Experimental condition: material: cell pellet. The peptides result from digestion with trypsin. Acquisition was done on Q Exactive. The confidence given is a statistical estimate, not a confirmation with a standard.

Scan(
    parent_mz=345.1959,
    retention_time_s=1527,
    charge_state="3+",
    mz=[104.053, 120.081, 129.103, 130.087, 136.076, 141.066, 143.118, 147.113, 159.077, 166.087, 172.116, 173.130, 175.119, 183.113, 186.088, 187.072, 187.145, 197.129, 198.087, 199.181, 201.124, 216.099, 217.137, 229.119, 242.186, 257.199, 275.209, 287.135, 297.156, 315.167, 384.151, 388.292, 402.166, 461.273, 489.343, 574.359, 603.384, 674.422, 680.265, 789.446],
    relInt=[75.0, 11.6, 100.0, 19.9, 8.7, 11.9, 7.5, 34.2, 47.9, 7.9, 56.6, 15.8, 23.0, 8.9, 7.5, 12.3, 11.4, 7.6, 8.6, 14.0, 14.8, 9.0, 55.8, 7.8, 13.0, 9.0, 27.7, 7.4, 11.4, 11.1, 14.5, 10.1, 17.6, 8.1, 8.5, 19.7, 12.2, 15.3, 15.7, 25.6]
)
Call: MIDANTLKK
Confidence in the match: high
Calculated monoisotopic mass: 1032.5638 Da; Error: +2.0 ppm; Backbone bonds with an ion: 7 of 8; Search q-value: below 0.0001; Protein match: Peptide chain release factor 3 (prfC, A0A0B7GX67); Protein positions: 1-9; Observed mass: 1032.566 Da; Residues the ladder does not order: M1-I2
Explained peaks: 129.10 y(1)-H2O+; 104.05 immonium M; 217.14 a(2)+; 147.11 y(1)+; 275.21 y(2)+; 789.45 y(7)+; 130.09 y(1)-NH3+; 402.17 int. DANT; 674.42 y(6)+; 603.38 y(5)+; 388.29 y(3)+; 257.20 y(2)-H2O+; 489.34 y(4)+; 287.14 int. ANT